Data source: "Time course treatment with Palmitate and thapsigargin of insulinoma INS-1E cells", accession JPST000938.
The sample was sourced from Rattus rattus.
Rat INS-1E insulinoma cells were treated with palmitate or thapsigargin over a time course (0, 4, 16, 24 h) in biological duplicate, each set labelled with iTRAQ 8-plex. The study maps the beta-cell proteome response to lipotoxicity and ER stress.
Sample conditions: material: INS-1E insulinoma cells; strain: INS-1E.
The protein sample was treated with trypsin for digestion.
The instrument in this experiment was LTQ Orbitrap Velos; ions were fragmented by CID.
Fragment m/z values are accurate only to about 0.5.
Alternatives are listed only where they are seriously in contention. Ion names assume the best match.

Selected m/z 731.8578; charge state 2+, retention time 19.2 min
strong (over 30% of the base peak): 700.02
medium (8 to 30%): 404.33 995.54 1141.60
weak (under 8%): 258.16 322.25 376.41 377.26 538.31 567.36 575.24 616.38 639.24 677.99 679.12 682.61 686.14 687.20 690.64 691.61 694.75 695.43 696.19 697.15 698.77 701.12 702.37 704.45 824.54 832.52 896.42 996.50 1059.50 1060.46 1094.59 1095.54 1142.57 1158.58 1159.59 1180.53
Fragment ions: [(322.25, "y2"), (404.33, "b1"), (567.36, "b2"), (695.43, "b3"), (824.54, "b4"), (896.42, "y7"), (995.54, "b6-NH3"), (996.50, "b6-NH3 isotope"), (1059.50, "y8"), (1060.46, "y8 isotope"), (1141.60, "b7"), (1142.57, "b7 isotope")]
Ranked matches:
1. [iTRAQ8plex]-VYQETSEM[Oxidation]R | very strong
Modifications: an iTRAQ 8-plex tag on the N-terminus and oxidation on M8
Formula: C54[13C]7H99N16[15N]O22S
Calculated mass: 1461.7076 Da
Precursor mass error: -4.5 ppm
Share of listed intensity explained: 27%
Backbone bonds with an ion: 5 of 8
Protein: Myeloid leukemia factor 2 (Mlf2, A0ABK0LWT5)
Location: 184-192
Measured neutral mass: 1461.701 Da
Residues whose order the peaks leave open: T5-E7, M8-R9